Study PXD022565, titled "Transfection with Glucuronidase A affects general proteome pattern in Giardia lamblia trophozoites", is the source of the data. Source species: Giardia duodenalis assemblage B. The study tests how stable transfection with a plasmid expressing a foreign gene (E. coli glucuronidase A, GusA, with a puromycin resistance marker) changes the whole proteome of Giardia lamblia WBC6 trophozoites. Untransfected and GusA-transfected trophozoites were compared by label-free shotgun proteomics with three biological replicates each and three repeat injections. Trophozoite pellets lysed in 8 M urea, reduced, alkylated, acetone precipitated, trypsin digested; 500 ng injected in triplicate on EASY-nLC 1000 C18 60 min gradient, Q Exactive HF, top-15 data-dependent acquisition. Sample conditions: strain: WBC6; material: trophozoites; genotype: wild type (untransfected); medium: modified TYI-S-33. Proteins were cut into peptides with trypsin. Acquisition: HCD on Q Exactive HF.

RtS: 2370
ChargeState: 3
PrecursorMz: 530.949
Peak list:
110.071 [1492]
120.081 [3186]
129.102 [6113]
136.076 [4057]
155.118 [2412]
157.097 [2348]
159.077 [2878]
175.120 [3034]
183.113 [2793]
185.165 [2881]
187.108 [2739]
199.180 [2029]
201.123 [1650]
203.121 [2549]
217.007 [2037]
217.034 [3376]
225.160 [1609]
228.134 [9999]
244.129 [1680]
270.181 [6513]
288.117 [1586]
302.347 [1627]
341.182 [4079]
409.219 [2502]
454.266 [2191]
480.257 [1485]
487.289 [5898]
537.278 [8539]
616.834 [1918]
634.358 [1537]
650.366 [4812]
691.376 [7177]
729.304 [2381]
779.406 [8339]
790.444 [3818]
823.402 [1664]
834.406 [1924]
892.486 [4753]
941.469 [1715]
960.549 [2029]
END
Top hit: GAVMPDKIEIGAFSR, very strong, 99%
Modifications: none
Formula: C70H115N19O21S
Calculated mass: 1589.8236 Da
Order not shown by the fragments: G1-V3, P5-K7, F13-S14
Fragment annotation: 120.081 [F immonium] | 175.120 [y1] | 228.134 [b3] | 341.182 [int(PDK)] | 409.219 [y3] | 454.266 [int(PDKI)] | 480.257 [y4] | 537.278 [y5] | 616.834 [y11++] | 650.366 [y6] | 779.406 [y7] | 892.486 [y8] | 941.469 [b9]